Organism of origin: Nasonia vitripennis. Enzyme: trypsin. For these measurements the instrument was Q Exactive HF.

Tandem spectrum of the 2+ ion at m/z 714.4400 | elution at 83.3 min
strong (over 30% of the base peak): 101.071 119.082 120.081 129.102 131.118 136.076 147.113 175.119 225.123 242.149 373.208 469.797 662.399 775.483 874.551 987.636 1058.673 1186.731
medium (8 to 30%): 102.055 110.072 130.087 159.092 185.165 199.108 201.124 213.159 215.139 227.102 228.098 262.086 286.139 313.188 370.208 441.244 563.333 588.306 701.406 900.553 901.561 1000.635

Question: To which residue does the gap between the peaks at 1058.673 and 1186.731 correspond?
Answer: The interval measures 128.058 and matches glutamine (Q), residue mass 128.059.

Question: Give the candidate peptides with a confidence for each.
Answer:
* LQQALVLVQFIR - 99%

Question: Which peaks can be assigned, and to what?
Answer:
1186.731: y10
874.551: y7
775.483: y6
242.149: b2
120.081: imm F
987.636: y8
1058.673: y9
175.119: y1
662.399: y5
101.071: imm Q
225.123: b2-NH3
370.208: b3
563.333: y4
441.244: b4
313.188: int(QAL)
185.165: int(LV-CO)
213.159: int(LV)

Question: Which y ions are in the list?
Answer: y1, y4, y5, y6, y7, y8, y9 and y10.

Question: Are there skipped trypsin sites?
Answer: Missed sites: 0.